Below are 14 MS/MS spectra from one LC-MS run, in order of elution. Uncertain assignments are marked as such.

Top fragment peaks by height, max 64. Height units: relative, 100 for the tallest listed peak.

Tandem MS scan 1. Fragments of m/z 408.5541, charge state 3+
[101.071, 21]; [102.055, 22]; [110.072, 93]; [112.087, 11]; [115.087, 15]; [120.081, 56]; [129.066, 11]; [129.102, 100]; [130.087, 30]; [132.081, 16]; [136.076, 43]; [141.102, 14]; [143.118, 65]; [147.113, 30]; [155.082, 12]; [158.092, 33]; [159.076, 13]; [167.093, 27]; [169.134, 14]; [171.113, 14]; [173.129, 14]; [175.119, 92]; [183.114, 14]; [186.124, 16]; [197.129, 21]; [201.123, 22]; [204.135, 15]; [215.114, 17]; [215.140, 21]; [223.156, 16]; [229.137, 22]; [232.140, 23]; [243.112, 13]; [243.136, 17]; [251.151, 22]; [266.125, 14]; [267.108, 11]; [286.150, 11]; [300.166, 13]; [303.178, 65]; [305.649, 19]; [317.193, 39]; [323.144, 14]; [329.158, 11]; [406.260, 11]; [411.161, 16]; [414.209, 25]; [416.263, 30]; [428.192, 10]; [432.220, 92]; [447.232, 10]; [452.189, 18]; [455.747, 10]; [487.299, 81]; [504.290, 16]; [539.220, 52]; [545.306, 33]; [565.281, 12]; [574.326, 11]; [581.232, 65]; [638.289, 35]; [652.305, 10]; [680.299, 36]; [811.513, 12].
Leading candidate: SEH(+57.02)QVVAVAAR, 70%
Matched peaks:
175.119  y1
317.193  y3
416.263  y4
487.299  y5
504.290  y9^2
411.161  b3
539.220  b4
638.289  b5
158.092  y1-17
300.166  y3-17
452.189  internal-EH(+57.02)Q
101.071  imm Q
102.055  imm E
110.072  imm H
112.087  imm R-17

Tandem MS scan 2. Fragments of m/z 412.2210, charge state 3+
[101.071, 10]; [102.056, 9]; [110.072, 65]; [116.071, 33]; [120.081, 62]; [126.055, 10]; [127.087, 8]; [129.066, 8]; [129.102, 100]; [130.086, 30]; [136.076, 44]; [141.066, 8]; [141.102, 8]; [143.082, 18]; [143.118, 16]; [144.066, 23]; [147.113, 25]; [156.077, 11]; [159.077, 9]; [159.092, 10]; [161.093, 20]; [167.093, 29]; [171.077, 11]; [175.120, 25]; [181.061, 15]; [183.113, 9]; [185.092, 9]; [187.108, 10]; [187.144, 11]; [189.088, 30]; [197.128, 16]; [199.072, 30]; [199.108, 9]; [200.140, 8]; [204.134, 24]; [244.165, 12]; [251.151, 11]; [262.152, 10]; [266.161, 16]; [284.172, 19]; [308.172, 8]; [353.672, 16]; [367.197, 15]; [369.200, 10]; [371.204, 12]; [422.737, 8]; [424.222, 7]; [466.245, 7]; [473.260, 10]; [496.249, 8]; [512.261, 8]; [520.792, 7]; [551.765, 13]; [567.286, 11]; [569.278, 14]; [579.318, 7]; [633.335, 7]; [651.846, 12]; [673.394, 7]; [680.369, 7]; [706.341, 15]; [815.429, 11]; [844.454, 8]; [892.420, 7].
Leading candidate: FVNQLKGE(+57.02)SR, 15% / FVNQLK(+57.02)GESR, 10% / TPGPAPLWPGGGK, 5%
Matched peaks, taking the likeliest candidate:
175.120  y1
262.152  y2
633.335  y5
101.071  imm Q
120.081  imm F

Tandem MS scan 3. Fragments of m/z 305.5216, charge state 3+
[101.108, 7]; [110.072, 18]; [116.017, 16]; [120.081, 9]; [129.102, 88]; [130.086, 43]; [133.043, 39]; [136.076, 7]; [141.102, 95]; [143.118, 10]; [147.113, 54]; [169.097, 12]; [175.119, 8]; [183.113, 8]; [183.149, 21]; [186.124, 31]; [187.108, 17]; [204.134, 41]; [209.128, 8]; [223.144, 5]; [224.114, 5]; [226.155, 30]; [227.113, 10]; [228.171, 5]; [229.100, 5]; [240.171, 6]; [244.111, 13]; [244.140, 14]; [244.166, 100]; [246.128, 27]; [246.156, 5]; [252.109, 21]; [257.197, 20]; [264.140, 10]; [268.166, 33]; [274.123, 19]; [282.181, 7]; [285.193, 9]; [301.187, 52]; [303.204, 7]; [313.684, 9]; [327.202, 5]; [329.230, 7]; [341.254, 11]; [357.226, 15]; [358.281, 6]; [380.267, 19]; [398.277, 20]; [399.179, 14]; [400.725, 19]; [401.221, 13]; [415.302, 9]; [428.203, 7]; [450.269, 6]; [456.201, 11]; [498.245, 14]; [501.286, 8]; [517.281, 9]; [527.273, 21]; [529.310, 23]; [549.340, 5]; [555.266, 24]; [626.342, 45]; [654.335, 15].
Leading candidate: (+57.02)-KVIC(+57.02)IPK, 55% / K(+57.02)VIC(+57.02)IPK, 30%
Matched peaks, taking the likeliest candidate:
147.113  y1
244.166  y2
517.281  y4
186.124  b1
285.193  b2
398.277  b3
129.102  y1-18
130.086  y1-17
226.155  y2-18
268.166  b2-17
380.267  b3-18
257.197  a2
101.108  imm K
133.043  imm C(cam)

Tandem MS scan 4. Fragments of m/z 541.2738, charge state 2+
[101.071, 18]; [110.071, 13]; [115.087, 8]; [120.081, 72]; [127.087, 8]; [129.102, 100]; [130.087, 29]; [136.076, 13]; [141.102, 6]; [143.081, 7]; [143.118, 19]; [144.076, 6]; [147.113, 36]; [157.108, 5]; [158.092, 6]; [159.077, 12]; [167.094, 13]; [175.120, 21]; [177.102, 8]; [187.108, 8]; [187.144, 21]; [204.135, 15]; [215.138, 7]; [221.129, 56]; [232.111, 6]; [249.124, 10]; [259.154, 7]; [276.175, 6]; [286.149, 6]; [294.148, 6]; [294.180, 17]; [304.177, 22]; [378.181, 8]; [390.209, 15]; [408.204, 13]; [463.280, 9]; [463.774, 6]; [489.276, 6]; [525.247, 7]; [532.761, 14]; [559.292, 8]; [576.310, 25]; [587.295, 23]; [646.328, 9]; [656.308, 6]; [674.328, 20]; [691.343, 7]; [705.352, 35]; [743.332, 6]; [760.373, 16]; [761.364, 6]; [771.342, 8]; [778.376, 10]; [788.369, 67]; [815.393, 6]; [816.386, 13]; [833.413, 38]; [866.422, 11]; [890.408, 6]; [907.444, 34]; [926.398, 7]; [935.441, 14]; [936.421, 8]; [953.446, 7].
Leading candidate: RFPE(+57.02)SNFK, 75%
Matched peaks:
147.113  y1
294.180  y2
778.376  y6
304.177  b2
587.295  b4
294.148  b4^2
674.328  b5
788.369  b6
935.441  b7
129.102  y1-18
130.087  y1-17
760.373  y6-18
907.444  y7-18
656.308  b5-18
771.342  b6-17
646.328  a5
532.761  p-17^2
120.081  imm F

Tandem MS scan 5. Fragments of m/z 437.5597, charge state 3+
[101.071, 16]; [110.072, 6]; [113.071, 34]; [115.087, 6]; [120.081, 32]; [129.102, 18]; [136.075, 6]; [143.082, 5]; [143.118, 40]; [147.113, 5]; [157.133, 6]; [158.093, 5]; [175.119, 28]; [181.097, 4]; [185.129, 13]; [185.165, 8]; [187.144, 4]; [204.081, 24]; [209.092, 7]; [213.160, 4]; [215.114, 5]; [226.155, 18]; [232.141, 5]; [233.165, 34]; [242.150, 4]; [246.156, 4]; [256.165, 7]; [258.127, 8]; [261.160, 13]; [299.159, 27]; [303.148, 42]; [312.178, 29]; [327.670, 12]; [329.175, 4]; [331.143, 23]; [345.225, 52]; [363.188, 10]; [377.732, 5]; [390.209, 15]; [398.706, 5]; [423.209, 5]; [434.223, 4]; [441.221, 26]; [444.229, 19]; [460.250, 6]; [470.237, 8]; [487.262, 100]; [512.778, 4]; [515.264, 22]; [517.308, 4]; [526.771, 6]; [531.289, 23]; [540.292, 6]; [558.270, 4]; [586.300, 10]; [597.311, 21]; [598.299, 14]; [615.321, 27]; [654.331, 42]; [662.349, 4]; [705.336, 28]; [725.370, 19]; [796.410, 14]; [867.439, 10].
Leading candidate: SVQAGNPGGPGPGGR via the M+3 peak, 65%
Matched peaks:
175.119  y1
232.141  y2
540.292  y6
597.311  y7
299.159  y7^2
327.670  y8^2
158.093  y1-17
215.114  y2-17
654.331  p^2
101.071  imm Q

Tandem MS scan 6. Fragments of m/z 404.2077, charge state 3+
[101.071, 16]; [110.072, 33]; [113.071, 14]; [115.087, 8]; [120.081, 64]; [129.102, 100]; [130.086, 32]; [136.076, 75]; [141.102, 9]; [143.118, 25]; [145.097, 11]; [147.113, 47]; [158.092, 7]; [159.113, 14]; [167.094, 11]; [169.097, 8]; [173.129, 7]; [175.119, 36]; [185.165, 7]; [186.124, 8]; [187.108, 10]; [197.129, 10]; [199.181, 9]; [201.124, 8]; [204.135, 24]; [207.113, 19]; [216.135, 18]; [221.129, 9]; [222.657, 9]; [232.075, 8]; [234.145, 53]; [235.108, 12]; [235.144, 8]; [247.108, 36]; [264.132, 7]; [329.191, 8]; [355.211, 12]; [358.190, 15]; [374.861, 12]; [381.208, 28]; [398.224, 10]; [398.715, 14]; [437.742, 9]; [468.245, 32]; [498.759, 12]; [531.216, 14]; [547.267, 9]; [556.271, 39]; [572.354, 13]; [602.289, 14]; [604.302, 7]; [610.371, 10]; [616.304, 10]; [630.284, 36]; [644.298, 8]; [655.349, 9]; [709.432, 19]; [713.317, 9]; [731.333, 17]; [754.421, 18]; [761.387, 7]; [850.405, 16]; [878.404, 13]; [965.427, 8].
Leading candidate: VDRSD(+57.02)LSFSK, 65% / VD(+57.02)RSDLSFSK, 5%
Matched peaks, taking the likeliest candidate:
147.113  y1
234.145  y2
468.245  y4
498.759  y8^2
556.271  y9^2
630.284  b5
129.102  y1-18
130.086  y1-17
216.135  y2-18
547.267  y9-18^2
187.108  a2
602.289  a5
531.216  internal-DRSD(+57.02)
120.081  imm F

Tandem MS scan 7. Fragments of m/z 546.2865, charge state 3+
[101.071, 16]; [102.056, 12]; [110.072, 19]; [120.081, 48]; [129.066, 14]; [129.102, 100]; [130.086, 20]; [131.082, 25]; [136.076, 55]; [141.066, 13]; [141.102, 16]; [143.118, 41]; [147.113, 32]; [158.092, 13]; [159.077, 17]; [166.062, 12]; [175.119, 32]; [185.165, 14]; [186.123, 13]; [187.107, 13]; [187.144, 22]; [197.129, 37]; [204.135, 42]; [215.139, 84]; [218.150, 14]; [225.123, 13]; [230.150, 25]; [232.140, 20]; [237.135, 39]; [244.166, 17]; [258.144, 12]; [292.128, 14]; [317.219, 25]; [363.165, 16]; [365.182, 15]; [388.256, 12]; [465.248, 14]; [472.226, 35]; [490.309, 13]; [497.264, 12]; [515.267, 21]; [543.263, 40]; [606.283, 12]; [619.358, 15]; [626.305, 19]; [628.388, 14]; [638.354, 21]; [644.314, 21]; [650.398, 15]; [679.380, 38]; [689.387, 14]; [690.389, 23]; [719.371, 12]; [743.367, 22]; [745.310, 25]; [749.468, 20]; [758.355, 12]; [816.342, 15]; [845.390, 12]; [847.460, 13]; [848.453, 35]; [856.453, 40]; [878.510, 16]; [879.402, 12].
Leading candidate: (+57.02)-RGSNATNSLYQAVAK, 60%
Matched peaks:
147.113  y1
218.150  y2
317.219  y3
388.256  y4
679.380  y6
472.226  b4
543.263  b5
644.314  b6
758.355  b7
845.390  b8
129.102  y1-18
130.086  y1-17
626.305  b6-18
515.267  a5
363.165  internal-YQA
101.071  imm Q
136.076  imm Y

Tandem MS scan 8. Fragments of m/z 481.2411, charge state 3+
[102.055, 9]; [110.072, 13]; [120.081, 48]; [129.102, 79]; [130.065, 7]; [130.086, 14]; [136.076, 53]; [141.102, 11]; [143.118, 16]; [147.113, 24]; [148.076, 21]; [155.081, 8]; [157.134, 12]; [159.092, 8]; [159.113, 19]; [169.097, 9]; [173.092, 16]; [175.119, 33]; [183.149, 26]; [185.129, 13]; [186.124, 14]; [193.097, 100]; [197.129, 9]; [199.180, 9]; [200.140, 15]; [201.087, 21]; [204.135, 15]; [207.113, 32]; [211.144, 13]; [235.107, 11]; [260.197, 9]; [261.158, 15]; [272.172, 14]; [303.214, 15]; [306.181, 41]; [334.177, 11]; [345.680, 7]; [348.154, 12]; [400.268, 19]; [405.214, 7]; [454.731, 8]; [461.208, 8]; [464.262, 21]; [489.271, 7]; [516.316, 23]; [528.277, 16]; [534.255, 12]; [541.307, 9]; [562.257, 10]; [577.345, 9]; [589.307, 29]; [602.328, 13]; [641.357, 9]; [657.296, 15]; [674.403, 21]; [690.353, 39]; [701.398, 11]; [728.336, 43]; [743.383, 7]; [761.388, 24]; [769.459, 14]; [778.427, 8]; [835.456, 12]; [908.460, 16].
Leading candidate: (+57.02)-YLAEFATGNDRK, 75%
Matched peaks:
147.113  y1
303.214  y2
589.307  y5
690.353  y6
345.680  y6^2
761.388  y7
908.460  y8
454.731  y8^2
334.177  b2
405.214  b3
534.255  b4
129.102  y1-18
130.086  y1-17
743.383  y7-18
193.097  a1
306.181  a2
348.154  internal-AEF
102.055  imm E
120.081  imm F
136.076  imm Y

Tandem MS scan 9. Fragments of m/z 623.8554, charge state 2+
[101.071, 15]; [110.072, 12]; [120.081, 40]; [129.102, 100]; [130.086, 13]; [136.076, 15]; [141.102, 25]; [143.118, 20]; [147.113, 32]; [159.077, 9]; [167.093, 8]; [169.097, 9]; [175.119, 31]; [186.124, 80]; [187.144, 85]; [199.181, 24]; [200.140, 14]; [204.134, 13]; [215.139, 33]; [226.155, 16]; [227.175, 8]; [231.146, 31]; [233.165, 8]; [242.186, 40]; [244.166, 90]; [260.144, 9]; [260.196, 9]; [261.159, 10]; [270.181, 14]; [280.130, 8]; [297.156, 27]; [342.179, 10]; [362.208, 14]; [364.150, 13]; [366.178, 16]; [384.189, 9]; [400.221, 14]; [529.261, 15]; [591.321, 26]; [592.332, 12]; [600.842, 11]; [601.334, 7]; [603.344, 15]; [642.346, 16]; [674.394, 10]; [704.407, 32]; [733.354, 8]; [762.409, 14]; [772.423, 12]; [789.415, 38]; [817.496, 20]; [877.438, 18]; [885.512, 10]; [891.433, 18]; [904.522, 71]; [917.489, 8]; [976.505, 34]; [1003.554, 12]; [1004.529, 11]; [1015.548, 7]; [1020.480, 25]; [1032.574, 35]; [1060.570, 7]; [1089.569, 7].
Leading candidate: TIFLEKVD(+57.02)PK, 30% / TIFLE(+57.02)KVDPK, 30% / TIFLEK(+57.02)VDPK, 10%
Matched peaks, taking the likeliest candidate:
147.113  y1
244.166  y2
772.423  y6
885.512  y7
1032.574  y8
215.139  b2
362.208  b3
1003.554  b8
129.102  y1-18
130.086  y1-17
226.155  y2-18
1015.548  y8-17
187.144  a2
400.221  internal-KVD(+57.02)
529.261  internal-EKVD(+57.02)
120.081  imm F

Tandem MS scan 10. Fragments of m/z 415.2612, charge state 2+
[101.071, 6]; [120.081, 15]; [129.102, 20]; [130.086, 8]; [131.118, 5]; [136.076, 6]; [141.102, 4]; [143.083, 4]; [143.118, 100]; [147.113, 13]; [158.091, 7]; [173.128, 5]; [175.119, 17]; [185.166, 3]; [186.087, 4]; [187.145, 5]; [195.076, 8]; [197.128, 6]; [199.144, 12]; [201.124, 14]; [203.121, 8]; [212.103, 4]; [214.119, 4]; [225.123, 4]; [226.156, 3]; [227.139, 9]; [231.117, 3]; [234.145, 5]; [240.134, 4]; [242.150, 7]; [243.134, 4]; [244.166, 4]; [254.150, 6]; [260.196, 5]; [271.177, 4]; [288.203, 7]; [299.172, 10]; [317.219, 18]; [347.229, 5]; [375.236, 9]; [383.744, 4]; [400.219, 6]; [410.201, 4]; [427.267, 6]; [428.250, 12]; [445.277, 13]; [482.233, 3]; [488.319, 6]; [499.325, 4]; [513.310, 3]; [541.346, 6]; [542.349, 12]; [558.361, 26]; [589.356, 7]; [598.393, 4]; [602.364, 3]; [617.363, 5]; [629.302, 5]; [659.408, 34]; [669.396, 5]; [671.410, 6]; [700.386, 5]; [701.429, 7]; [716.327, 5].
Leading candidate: (+57.02)-LTIQGLK, 90%
Residues whose order the peaks leave open: none
Matched peaks:
147.113  y1
260.196  y2
317.219  y3
445.277  y4
558.361  y5
659.408  y6
129.102  y1-18
130.086  y1-17
427.267  y4-18
428.250  y4-17
254.150  b2-18
143.118  a1
244.166  a2
158.091  internal-QG-28
186.087  internal-QG
242.150  internal-IQ
299.172  internal-IQG
400.219  internal-TIQG
101.071  imm Q

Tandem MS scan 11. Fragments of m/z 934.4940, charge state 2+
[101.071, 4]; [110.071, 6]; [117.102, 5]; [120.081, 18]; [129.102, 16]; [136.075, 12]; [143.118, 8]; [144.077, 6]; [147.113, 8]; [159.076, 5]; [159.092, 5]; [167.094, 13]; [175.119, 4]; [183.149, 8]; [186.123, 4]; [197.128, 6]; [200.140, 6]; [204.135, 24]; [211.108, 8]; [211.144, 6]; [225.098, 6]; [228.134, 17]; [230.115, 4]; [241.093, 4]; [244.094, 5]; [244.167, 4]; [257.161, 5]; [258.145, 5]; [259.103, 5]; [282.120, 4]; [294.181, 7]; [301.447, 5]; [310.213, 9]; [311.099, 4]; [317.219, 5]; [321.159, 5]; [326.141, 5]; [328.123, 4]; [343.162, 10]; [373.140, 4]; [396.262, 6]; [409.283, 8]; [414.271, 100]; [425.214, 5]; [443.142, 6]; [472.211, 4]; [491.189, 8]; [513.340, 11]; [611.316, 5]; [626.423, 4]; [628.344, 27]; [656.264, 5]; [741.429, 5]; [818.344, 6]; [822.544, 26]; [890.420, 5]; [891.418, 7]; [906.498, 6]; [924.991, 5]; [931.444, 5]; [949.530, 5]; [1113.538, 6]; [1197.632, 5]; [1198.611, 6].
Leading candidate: VQDESEDEIPVLVPLGK via the M+1 peak, 99%
Residues whose order the peaks leave open: V1-Q2, E4-I9, P10-V11
Matched peaks:
147.113  y1
204.135  y2
317.219  y3
414.271  y4
513.340  y5
626.423  y6
822.544  y8
228.134  b2
343.162  b3
129.102  y1-18
186.123  y2-18
396.262  y4-18
211.108  b2-17
200.140  a2
924.991  p-18^2
183.149  internal-IP-28
197.128  internal-PV
211.144  internal-IP
244.094  internal-QD
310.213  internal-IPV
409.283  internal-PVLV
101.071  imm Q

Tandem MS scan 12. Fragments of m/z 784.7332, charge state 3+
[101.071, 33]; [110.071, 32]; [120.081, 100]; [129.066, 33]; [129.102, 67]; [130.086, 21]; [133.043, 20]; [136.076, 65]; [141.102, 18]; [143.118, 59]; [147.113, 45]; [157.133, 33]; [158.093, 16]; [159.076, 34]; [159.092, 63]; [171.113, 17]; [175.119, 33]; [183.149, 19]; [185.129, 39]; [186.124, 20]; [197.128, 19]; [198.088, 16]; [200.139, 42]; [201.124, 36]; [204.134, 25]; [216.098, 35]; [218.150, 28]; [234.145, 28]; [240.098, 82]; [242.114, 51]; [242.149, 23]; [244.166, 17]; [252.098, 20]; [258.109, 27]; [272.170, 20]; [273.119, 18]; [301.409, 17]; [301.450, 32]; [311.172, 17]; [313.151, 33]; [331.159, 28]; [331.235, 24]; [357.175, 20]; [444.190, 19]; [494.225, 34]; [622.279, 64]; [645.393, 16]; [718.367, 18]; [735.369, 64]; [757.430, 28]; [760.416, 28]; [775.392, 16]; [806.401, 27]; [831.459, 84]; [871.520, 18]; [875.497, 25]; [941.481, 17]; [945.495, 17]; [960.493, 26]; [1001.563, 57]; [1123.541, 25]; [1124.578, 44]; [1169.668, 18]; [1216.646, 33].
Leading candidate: (+57.02)-TTAYQIAC(+57.02)GISQGLADNTVIAK, 90%
Residues whose order the peaks leave open: T2-A3, C8-I10, S11-Q12, G13-L14, N17-V19
Matched peaks:
147.113  y1
218.150  y2
331.235  y3
645.393  y6
760.416  y7
831.459  y8
1001.563  y10
1216.646  y12
159.076  b1
331.159  b3
494.225  b4
622.279  b5
735.369  b6
806.401  b7
129.102  y1-18
130.086  y1-17
200.139  y2-18
201.124  y2-17
242.114  b2-18
313.151  b3-18
242.149  internal-GLA
273.119  internal-SQG
357.175  internal-GLAD
101.071  imm Q
133.043  imm C(cam)
136.076  imm Y

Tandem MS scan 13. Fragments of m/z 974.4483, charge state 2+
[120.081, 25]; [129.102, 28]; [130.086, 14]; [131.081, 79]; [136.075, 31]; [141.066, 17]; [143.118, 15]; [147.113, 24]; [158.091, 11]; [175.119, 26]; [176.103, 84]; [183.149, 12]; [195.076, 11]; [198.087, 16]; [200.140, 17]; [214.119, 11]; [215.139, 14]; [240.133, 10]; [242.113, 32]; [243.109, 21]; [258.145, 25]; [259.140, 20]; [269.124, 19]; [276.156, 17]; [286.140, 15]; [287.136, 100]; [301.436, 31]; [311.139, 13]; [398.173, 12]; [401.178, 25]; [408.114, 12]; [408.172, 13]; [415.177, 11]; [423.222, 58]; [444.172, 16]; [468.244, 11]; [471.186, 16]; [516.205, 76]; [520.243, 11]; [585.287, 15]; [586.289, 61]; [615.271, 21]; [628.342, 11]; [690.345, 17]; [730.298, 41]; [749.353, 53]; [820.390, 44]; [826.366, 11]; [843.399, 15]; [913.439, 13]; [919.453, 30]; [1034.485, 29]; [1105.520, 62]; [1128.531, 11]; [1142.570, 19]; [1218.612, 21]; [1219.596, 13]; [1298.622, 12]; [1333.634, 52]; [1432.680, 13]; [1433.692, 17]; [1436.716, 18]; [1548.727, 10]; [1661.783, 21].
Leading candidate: (+57.02)-TQNDVDIADVAYYFEK, 70%
Matched peaks:
147.113  y1
276.156  y2
423.222  y3
586.289  y4
749.353  y5
820.390  y6
919.453  y7
1034.485  y8
1105.520  y9
1218.612  y10
1333.634  y11
1432.680  y12
1661.783  y14
287.136  b2
401.178  b3
516.205  b4
615.271  b5
730.298  b6
843.399  b7
1128.531  b10
129.102  y1-18
130.086  y1-17
258.145  y2-18
269.124  b2-18
826.366  b7-17
131.081  a1
259.140  a2
243.109  internal-QN
286.140  internal-ADV
311.139  internal-YF
398.173  internal-AYY
444.172  internal-NDVD
120.081  imm F
136.075  imm Y
1433.692  y12 isotope

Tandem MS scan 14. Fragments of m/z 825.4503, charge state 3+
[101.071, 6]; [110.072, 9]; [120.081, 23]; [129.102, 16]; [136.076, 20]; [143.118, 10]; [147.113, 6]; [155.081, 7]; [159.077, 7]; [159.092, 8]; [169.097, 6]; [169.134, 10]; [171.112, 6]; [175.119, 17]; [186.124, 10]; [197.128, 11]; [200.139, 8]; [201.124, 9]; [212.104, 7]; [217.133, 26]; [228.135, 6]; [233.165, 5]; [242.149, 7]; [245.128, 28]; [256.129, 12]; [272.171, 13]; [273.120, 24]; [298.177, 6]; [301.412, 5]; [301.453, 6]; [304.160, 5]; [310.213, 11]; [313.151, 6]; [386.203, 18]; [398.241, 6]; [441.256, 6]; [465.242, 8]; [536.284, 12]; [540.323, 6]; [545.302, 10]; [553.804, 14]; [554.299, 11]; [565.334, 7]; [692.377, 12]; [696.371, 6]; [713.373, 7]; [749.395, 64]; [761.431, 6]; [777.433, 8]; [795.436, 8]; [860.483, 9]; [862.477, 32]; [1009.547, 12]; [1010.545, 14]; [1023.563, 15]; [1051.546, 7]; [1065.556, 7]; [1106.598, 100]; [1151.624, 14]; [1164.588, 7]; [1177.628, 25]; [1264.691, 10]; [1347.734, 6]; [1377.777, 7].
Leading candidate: ATTPVIMVGPGTGIAPFIGFIQER via the M+2 peak, 90%
Residues whose order the peaks leave open: A1-T12, G13-I14, I21-Q22
Matched peaks:
175.119  y1
304.160  y2
545.302  y4
692.377  y5
749.395  y6
862.477  y7
1009.547  y8
1106.598  y9
553.804  y9^2
1177.628  y10
1347.734  y12
155.081  b2-18
256.129  b3-18
565.334  b6-18
696.371  b7-18
795.436  b8-18
143.118  internal-GI-28
159.077  internal-GT
169.097  internal-AP
169.134  internal-PV-28
171.112  internal-GI
197.128  internal-PV
212.104  internal-GPG
217.133  internal-PF-28
242.149  internal-IQ
245.128  internal-PF
298.177  internal-TPV
310.213  internal-PVI
313.151  internal-GPGT
540.323  internal-PVIMV
101.071  imm Q
120.081  imm F
1010.545  y8 isotope

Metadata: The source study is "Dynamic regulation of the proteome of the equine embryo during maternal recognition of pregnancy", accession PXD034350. Taxon: Equus caballus. Embryo samples concentrated on 10K Amicon filters, short SDS-PAGE, in-gel reduction, alkylation, LysC and trypsin digestion; nano-LC on a 50 cm C18 EasySpray column coupled to a Q Exactive HF-X, data-dependent acquisition, MaxQuant analysis. Conditions of this sample: material: embryo (conceptus). Digestion protease: trypsin. Dissociation method: HCD.